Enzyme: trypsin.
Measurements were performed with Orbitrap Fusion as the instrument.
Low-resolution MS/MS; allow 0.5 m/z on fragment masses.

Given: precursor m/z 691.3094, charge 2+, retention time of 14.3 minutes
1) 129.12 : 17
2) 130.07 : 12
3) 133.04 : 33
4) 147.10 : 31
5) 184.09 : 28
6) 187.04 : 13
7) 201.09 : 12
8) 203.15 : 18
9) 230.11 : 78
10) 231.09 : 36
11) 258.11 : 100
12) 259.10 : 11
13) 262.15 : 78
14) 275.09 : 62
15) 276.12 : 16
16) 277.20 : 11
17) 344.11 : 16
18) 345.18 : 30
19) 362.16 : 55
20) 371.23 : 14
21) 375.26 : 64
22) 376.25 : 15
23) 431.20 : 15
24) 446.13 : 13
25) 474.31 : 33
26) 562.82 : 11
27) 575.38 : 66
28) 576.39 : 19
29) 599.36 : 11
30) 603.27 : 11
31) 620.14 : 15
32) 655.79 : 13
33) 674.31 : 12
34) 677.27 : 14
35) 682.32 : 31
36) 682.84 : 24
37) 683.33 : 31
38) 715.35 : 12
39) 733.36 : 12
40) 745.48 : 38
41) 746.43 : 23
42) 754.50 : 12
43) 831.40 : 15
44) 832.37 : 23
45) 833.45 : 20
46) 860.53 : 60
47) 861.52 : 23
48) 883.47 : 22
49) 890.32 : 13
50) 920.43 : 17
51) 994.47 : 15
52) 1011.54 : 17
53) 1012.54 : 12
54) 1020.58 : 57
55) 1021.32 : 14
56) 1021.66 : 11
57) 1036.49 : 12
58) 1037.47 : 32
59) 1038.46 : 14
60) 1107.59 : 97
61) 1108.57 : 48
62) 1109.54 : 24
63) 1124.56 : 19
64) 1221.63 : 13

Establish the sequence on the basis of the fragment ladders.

Charge 2+ and m/z 691.3094 put the neutral mass of the precursor at 1380.604 Da.

y series | from C-terminus | start H2O + H+ (19.018):
y1 147.10: +128.08 = K/Q
y2 262.15: +115.05 = D
y3 375.26: +113.11 = L/I
y4 474.31: +99.05 = V
y5 575.38: +101.07 = T
y7 745.48: +170.10 = a gap (could be A + V, or G + L/I, in either order)
y8 860.53: +115.05 = D
y9 1020.58: +160.05 = C(+57.02)
y10 1107.59: +87.01 = S
y11 1221.63: +114.04 = N
MH+ exceeds the last y ion by 159.98, corresponding to C(+57.02)

We read the b series from the N-terminus, starting from a proton (1.007):
b2 275.09: +274.08 = a gap (could be C(+57.02) + N, or H + H, in either order)
b3 362.16: +87.07 = S

Partial sequence: C(+57.02)NSC(+57.02)D[170.10]TVLD(K/Q). Any L could be I.

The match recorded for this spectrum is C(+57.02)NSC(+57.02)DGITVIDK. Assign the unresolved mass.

GI accounts for the 170.10 gap (calc. 170.106).
The whole peptide comes to 1380.601 Da, against 1380.604 measured.

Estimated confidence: almost certain
Assigned peaks:
129.12	y1-H2O
133.04	a1
147.10	y1
258.11	b2-NH3
262.15	y2
275.09	b2
344.11	b3-H2O
345.18	b3-NH3 or y6++
362.16	b3
375.26	y3
376.25	y3 isotope
474.31	y4
575.38	y5
576.39	y5 isotope
620.14	b5-NH3
677.27	b6-NH3
682.32	precursor-H2O++
745.48	y7
746.43	y7 isotope
860.53	y8
861.52	y8 isotope
890.32	b8-H2O
1020.58	y9
1107.59	y10
1108.57	y10 isotope
1221.63	y11